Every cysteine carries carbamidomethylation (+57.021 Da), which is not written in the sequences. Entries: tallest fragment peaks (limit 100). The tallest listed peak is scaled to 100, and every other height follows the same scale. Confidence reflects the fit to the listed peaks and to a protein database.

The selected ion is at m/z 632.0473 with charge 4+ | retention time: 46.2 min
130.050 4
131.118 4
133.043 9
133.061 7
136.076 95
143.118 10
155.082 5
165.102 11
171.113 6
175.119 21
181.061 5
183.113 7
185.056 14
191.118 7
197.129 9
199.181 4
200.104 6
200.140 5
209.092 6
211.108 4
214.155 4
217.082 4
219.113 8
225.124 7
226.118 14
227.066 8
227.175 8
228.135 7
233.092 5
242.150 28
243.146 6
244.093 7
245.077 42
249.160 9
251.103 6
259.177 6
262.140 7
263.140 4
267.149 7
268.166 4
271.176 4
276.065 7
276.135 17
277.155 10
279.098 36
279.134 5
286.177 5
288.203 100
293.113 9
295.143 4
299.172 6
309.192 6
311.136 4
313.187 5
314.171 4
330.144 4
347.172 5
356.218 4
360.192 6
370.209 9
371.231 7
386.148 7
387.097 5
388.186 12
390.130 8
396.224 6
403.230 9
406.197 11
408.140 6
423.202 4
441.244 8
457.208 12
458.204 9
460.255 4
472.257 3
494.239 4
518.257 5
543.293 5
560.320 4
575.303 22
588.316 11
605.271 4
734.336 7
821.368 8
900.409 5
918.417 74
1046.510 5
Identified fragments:
175.119,y1 +R
288.203,y2 +I
403.230,y3 +D
518.257,y4 +D
734.336,y6 +SE
821.368,y7 +S
918.417,y8 +P
1046.510,y9 +K
242.150,b3 +AGL
370.209,b4 +Q
441.244,b5 +A
588.316,b6 +F
271.176,y2-NH3
900.409,y8-H2O
214.155,a3
560.320,a6
299.172,internal-GLQ
313.187,internal-LQA
347.172,internal-QAF
423.202,internal-FFQ
460.255,internal-LQAF
494.239,internal-QAFF
133.043,C(cam) immonium
Match: AGLQAFFQVQDCNKPSSEDDIR
How sure: 0.99
Mods: only the fixed ones; Error: -2.0 ppm; Cleavages seen: 12 of 21; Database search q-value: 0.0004; Protein's organism: Equus caballus; Neutral mass: 2524.160 Da; Order not shown by the fragments: A1-L3, F7-N13, S17-E18

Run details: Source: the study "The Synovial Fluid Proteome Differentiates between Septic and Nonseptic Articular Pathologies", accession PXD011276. This one is from Equus caballus. The sample: material: synovial fluid; health: osteochondrosis; extract: ProteoMiner low-abundance protein enrichment, on-bead tryptic digest. Cleaved with trypsin. The mass spectrometer was Q Exactive.